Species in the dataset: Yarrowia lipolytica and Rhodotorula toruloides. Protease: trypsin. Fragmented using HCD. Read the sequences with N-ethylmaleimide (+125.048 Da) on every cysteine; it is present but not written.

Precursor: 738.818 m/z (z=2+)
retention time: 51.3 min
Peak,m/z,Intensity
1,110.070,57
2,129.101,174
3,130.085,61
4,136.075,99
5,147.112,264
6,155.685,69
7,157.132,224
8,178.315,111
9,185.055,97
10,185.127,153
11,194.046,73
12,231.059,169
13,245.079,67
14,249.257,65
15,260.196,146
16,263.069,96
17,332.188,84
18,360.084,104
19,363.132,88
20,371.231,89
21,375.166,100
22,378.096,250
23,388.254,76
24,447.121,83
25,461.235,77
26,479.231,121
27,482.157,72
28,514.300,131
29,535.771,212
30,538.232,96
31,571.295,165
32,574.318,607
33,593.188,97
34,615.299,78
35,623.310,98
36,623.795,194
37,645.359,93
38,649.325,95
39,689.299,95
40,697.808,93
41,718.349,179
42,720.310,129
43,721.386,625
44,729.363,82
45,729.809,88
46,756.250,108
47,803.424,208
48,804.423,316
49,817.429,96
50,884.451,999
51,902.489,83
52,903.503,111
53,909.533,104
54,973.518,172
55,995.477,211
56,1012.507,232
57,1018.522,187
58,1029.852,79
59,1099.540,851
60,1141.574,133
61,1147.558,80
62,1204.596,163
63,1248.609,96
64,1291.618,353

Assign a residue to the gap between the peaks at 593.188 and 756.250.
The spacing of 163.062 matches tyrosine (Y), whose residue mass is 163.063.

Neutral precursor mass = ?
The m/z less the proton mass (1.00728), all multiplied by 2, is 1475.621 Da.

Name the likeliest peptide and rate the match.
{"N[Deamidated]DM[Oxidation]SQYFGEQLK": "confident"}

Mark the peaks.
884.451 -> y7, 1099.540 -> y9, 721.386 -> y6, 574.318 -> y5, 147.112 -> y1, 378.096 -> b3, 1012.507 -> y8, 995.477 -> y8-NH3, 623.795 -> y10(2+), 129.101 -> y1-H2O, 231.059 -> b2, 260.196 -> y2, 756.250 -> b6, 360.084 -> b3-H2O, 136.075 -> immonium Y, 593.188 -> b5, 263.069 -> internal DM[Oxidation], 371.231 -> y3-NH3, 729.809 -> precursor-H2O(2+), 363.132 -> internal M[Oxidation]SQ, 447.121 -> b4-H2O, 388.254 -> y3, 130.085 -> y1-NH3

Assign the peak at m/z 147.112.
It is y1 at m/z 147.112: the last residue (K), charge 1+.

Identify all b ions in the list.
b2, b3, b5 and b6.